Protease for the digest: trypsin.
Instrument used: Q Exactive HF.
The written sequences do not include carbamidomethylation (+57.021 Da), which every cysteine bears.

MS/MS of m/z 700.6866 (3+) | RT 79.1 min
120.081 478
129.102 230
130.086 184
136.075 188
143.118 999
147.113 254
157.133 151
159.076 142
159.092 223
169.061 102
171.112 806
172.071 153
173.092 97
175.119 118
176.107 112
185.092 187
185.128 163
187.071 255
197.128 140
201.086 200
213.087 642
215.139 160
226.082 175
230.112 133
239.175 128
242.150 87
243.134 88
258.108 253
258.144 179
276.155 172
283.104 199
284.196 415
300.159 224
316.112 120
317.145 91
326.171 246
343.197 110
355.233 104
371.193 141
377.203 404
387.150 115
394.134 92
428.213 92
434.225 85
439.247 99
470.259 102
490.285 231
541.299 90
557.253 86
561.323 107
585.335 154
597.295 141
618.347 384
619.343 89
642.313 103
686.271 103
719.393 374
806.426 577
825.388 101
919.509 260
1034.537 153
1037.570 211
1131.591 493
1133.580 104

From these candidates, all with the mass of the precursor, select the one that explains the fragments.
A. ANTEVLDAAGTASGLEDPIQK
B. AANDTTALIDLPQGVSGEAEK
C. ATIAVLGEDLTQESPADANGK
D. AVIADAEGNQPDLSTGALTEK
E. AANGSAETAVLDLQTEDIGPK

Candidate D: AVIADAEGNQPDLSTGALTEK.

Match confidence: very strong, 99%
Labelled peaks: 147.113 y1+ | 276.155 y2+ | 377.203 y3+ | 490.285 y4+ | 561.323 y5+ | 618.347 y6+ | 719.393 y7+ | 806.426 y8+ | 919.509 y9+ | 1034.537 y10+ | 1131.591 y11+ | 171.112 b2+ | 284.196 b3+ | 355.233 b4+ | 470.259 b5+ | 541.299 b6+ | 129.102 y1-H2O+ | 130.086 y1-NH3+ | 258.144 y2-H2O+ | 143.118 a2+ | 157.133 internal IA-CO | 159.076 internal TG | 172.071 internal GN | 173.092 internal AE-CO | 185.092 internal PD-CO | 185.128 internal IA | 187.071 internal AD | 197.128 internal LT-H2O | 201.086 internal AE | 213.087 internal PD | 215.139 internal LT | 230.112 internal TGA | 242.150 internal GAL | 258.108 internal ADA | 316.112 internal DAE | 317.145 internal STGA | 326.171 internal PDL | 343.197 internal TGAL | 371.193 internal IADA | 387.150 internal ADAE